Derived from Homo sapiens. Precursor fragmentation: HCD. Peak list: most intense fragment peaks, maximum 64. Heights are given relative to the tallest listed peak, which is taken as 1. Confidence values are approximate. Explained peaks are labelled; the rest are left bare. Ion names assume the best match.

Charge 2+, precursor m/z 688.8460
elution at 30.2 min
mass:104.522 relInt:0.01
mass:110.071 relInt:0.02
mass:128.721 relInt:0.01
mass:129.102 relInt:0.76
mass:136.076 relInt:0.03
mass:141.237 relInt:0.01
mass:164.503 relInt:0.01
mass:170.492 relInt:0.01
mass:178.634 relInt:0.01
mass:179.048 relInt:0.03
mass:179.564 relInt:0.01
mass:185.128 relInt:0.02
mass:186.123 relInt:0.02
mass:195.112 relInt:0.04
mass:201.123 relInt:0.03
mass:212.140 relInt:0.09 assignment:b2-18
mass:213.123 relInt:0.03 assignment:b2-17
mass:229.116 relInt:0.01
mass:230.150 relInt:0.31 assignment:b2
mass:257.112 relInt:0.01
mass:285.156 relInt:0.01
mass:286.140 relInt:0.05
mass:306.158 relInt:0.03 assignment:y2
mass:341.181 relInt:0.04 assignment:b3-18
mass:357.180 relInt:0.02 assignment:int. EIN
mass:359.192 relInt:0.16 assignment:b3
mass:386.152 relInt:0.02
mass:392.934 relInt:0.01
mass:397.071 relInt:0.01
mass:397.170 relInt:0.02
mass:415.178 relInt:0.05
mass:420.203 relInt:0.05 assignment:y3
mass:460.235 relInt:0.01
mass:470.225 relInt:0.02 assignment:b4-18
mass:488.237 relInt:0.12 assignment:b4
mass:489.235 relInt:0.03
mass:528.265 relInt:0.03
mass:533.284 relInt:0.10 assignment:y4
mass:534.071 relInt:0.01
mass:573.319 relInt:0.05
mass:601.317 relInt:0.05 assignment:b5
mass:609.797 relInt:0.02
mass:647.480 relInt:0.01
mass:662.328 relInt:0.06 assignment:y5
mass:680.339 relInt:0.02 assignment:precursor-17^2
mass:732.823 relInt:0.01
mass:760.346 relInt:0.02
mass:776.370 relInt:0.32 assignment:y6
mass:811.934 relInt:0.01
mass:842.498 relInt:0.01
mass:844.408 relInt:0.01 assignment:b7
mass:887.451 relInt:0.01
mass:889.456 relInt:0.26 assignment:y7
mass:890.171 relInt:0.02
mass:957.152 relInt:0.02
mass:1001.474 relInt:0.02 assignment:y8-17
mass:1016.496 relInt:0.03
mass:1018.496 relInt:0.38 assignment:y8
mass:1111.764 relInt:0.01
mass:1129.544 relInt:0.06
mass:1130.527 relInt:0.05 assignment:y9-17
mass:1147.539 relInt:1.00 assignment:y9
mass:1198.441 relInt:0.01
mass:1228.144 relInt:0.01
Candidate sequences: {"TKEEINELNRM": 0.99}
Theoretical neutral mass: 1375.6766 Da